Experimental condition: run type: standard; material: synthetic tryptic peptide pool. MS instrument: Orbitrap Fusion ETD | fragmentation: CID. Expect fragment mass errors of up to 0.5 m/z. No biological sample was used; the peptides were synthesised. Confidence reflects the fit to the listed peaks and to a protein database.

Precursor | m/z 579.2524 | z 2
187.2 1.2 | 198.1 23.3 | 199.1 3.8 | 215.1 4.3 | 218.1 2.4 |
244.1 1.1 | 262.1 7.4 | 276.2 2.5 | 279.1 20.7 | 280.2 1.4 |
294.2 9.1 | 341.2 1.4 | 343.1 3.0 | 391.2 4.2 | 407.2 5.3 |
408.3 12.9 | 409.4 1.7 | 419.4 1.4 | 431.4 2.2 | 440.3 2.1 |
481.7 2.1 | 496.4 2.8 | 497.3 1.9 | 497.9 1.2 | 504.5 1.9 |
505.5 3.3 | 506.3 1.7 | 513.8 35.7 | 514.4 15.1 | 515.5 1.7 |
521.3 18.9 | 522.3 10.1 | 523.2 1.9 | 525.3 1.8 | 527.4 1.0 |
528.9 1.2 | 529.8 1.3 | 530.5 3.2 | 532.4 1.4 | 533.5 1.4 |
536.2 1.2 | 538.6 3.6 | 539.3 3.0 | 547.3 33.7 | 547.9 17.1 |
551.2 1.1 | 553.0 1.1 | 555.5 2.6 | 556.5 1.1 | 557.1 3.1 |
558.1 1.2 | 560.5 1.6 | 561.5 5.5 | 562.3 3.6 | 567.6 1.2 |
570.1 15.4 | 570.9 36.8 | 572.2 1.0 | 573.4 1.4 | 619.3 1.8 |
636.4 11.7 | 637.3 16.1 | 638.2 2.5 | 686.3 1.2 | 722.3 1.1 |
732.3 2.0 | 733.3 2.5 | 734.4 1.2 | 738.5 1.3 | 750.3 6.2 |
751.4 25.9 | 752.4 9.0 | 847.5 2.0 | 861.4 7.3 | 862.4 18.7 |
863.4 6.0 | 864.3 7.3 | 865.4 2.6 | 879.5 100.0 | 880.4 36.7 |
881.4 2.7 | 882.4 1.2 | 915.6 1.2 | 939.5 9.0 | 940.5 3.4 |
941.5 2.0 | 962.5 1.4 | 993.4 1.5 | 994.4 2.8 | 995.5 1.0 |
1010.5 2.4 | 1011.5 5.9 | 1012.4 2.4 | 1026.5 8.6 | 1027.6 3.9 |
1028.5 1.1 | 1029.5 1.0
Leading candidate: MM[Oxidation]QDDLNFK - 0.90; alternatively M[Oxidation]MQDDLNFK - 0.05
The peaks do not settle the modification site.
Mods: oxidation on M2 | Theoretical neutral mass: 1156.4893 Da | Precursor error: +0.8 ppm | Bonds covered: 8 of 8 | Neutral mass: 1156.490 Da | Residues the ladder does not order: none
Peak identities (best match):
276.2: y(2)-H2O
279.1: b(2)
294.2: y(2)
391.2: y(3)-NH3
407.2: b(3)
408.3: y(3)
409.4: y(3) iso1
440.3: y(7)^2
513.8: y(8)^2
521.3: y(4)
570.1: precursor-H2O^2
636.4: y(5)
637.3: b(5)
638.2: b(5) iso1
732.3: b(6)-H2O
733.3: b(6)-NH3
750.3: b(6)
751.4: y(6)
752.4: y(6) iso1
861.4: y(7)-H2O
862.4: y(7)-NH3
863.4: y(7)-NH3 iso1
864.3: b(7)
865.4: b(7) iso1
879.5: y(7)
880.4: y(7) iso1
994.4: b(8)-NH3
995.5: b(8)-NH3 iso1
1011.5: b(8)
1012.4: b(8) iso1
1026.5: y(8)
1027.6: y(8) iso1